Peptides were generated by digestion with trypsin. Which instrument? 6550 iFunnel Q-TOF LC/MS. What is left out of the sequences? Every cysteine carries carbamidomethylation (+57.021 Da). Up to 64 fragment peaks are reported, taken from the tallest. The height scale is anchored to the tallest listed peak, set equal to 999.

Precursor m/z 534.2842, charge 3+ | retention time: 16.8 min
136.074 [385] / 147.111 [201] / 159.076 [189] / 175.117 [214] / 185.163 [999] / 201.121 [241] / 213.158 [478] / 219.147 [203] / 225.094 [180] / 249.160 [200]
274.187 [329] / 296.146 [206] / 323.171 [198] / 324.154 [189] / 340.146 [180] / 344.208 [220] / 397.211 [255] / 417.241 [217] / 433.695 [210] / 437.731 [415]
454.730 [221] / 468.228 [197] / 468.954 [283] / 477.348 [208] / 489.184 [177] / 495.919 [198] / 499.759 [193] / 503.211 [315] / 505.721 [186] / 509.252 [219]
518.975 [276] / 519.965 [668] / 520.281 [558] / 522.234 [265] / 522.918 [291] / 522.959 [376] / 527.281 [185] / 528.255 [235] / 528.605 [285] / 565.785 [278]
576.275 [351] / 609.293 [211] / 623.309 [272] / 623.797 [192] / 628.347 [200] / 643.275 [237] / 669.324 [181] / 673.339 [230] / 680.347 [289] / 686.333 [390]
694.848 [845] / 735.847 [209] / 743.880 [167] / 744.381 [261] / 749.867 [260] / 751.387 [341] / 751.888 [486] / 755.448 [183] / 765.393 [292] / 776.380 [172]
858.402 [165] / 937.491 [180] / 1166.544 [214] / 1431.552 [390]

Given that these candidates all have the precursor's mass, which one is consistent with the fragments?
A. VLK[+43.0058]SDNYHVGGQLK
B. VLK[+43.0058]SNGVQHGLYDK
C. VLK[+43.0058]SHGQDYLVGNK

C

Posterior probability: 85%
Labelled peaks: y1 +K = 147.111; y4 +VGN = 417.241; y10^2+ = 565.785; y11^2+ +S = 609.293; y12^2+ +K[+43.0058] = 694.848; y13^2+ +L = 751.387; b2 +VL = 213.158; b7^2+ = 397.211; b8^2+ +D = 454.730; y12-NH3^2+ = 686.333; a2 = 185.163; p-NH3^3+ = 528.605; imm Y = 136.074; y13^2+ 13C = 751.888